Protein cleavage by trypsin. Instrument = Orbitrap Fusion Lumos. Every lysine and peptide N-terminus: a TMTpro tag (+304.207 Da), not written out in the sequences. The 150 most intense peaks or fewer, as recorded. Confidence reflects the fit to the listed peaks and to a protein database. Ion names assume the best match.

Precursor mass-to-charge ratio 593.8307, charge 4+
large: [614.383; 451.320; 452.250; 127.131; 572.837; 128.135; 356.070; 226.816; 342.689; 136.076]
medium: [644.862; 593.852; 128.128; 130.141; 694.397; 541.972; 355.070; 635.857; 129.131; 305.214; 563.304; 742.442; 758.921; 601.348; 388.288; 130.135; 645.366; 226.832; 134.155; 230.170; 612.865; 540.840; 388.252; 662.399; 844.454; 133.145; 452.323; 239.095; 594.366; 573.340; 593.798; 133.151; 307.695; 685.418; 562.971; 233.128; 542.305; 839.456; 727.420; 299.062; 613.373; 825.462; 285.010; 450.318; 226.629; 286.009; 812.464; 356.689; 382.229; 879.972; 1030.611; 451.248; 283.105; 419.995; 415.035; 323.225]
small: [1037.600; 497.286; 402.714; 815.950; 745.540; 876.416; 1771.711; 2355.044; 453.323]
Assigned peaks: 451.320 (y1) | 614.383 (y2) | 307.695 (y2++) | 685.418 (y3) | 742.442 (y4) | 452.250 (b1) | 572.837 (b4++) | 601.348 (b5++) | 644.862 (b6++) | 694.397 (b7++) | 758.921 (b8++) | 815.950 (b9++) | 844.454 (b10++) | 879.972 (b11++) | 839.456 (y5-NH3) | 635.857 (b6-H2O++) | 136.076 (Imm-Y) | 305.214 (whole tag) | 127.131 (tag reporter) | 128.128 (tag reporter) | 128.135 (tag reporter) | 129.131 (tag reporter) | 130.135 (tag reporter) | 130.141 (tag reporter) | 133.145 (tag reporter) | 133.151 (tag reporter) | 134.155 (tag reporter) | 452.323 (y1 iso1) | 453.323 (y1 iso2) | 573.340 (b4++ iso1) | 645.366 (b6++ iso1)
Shortlist: {"M(+15.99)PYKGSVENGAYK": "firm"}
Formula: C88[13C]21H173N19[15N]6O30S
Calculated mass: 2371.3028 Da
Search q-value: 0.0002